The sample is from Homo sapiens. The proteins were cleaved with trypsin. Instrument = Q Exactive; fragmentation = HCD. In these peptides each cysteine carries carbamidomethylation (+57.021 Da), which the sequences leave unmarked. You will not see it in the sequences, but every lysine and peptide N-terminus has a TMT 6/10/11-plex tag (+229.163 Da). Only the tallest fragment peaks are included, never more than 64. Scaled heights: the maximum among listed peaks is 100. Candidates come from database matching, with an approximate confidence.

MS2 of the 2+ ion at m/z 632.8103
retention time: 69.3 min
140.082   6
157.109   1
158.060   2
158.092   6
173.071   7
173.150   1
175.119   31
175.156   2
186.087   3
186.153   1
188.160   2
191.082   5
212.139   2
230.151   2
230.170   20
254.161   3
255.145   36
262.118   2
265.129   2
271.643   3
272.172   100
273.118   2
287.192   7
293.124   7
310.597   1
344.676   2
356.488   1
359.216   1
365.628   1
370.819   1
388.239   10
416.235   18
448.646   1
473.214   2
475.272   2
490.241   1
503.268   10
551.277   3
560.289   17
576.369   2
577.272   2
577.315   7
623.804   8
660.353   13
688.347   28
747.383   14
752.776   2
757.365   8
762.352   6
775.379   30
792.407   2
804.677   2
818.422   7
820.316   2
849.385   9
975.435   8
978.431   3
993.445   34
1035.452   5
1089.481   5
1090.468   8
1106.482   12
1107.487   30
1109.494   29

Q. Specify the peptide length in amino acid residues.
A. The peptide has 9 residues.

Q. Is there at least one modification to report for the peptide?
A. Yes. The peptide carries the following: dioxidation on W7.

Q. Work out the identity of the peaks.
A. 272.17 is y2, 255.15 is y2-NH3, 993.45 is b7, 175.12 is y1, 775.38 is b6, 688.35 is b5, 230.17 is whole tag, 416.24 is b2, 560.29 is b4, 747.38 is a6, 660.35 is a5, 503.27 is b3, 388.24 is a2, 849.39 is y7, 623.80 is precursor-H2O²⁺, 975.44 is b7-H2O, 757.37 is b6-H2O, 287.19 is b1, 158.09 is y1-NH3, 762.35 is y6, 978.43 is y8, 254.16 is y2-H2O, 186.09 is int GQ, 577.27 is y4, 475.27 is a3, 473.21 is y3-NH3, 273.12 is int SGQ, 490.24 is y3, 157.11 is y1-H2O

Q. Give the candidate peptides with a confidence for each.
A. GESGQSW(+31.99)PR
Estimated confidence: 0.90
Could also be: none

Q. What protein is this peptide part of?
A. Prostaglandin E synthase 3 (PTGES3, Q15185), residues 80 to 88.

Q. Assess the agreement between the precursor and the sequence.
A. Compared with the calculated m/z (632.8096), the error amounts to +1.1 ppm.